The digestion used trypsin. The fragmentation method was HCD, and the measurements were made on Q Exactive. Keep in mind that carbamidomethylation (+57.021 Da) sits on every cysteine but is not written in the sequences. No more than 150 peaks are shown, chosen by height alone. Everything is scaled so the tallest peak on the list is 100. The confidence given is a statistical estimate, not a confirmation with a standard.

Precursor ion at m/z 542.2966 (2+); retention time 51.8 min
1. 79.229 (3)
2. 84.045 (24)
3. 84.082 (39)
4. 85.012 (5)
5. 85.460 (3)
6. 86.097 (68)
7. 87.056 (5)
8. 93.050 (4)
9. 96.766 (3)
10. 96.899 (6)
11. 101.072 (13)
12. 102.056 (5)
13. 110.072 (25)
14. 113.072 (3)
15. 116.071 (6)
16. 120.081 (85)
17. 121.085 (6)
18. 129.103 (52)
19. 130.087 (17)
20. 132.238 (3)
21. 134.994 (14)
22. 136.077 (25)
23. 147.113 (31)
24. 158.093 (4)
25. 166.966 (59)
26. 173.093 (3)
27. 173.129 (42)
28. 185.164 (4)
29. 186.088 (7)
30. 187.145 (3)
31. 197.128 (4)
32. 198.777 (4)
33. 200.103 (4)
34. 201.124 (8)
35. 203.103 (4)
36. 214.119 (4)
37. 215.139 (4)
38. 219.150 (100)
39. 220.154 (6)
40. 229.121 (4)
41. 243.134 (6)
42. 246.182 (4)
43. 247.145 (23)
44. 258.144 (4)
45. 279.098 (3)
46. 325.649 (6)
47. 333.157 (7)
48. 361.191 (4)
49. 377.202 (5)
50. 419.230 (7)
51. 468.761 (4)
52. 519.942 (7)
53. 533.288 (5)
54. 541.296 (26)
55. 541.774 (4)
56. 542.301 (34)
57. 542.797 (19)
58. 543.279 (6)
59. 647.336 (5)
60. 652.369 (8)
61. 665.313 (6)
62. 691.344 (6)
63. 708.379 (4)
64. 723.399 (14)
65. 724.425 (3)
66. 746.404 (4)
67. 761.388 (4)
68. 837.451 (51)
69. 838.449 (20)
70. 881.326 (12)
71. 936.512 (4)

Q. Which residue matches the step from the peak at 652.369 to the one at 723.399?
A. Gap: 71.030 | Match: alanine (A) | Residue mass: 71.037

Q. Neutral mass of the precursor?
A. The calculation (m/z − 1.00728) × 2 returns 1082.579 Da.

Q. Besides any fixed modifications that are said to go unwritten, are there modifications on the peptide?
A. No, there is none to report.

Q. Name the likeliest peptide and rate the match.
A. FVNAFKTEK
Match probability: 99%

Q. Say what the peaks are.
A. 147.113 (y1), 377.202 (y3), 652.369 (y5), 723.399 (y6), 837.451 (y7), 419.230 (y7++), 936.512 (y8), 468.761 (y8++), 247.145 (b2), 361.191 (b3), 129.103 (y1-H2O), 130.087 (y1-NH3), 258.144 (y2-H2O), 219.150 (a2), 533.288 (prec-H2O++), 158.093 (NA-CO internal), 186.088 (NA internal), 214.119 (VN internal), 333.157 (NAF internal), 84.045 (Imm-E-H2O), 84.082 (Imm-K-NH3), 87.056 (Imm-N), 102.056 (Imm-E), 120.081 (Imm-F), 121.085 (Imm-F M+1), 220.154 (a2 M+1), 838.449 (y7 M+1)

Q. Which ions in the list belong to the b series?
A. b2 and b3.

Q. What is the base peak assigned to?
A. You are looking at a2 at m/z 219.150, which corresponds to the first 2 residues (FV), charge 1+, minus CO.

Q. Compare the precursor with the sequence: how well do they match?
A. Theory gives m/z 542.2953; the error is then +2.4 ppm.